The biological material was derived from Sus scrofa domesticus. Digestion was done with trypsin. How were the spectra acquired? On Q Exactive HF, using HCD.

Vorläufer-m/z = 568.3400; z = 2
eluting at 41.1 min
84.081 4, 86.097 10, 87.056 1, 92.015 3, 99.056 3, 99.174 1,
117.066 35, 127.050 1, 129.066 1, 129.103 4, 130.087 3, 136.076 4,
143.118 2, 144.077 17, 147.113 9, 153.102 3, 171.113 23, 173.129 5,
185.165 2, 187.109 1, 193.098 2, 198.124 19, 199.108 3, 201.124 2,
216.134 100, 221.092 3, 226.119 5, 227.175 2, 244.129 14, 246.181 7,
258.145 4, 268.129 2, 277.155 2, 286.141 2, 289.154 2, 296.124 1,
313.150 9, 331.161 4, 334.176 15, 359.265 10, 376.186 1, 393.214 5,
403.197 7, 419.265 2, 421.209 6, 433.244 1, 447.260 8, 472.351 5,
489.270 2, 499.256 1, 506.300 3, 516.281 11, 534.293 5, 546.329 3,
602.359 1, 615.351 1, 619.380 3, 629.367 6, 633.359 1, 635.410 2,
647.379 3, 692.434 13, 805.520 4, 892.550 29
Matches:
- (+57.02)-SVSIGYLLVK (70%)
Peak labels:
  147.113 y1
  246.181 y2
  359.265 y3
  472.351 y4
  635.410 y5
  692.434 y6
  805.520 y7
  892.550 y8
  244.129 b2
  331.161 b3
  129.103 y1-H2O
  130.087 y1-NH3
  226.119 b2-H2O
  313.150 b3-H2O
  117.066 a1
  216.134 a2
  143.118 internal IG-CO
  171.113 internal IG
  173.129 internal SI-CO
  187.109 internal VS
  193.098 internal GY-CO
  201.124 internal SI
  221.092 internal GY
  227.175 internal LL
  258.145 internal SIG
  277.155 internal YL
  334.176 internal IGY
  421.209 internal SIGY
  447.260 internal IGYL
  84.081 immonium K-NH3
  86.097 immonium L/I
  136.076 immonium Y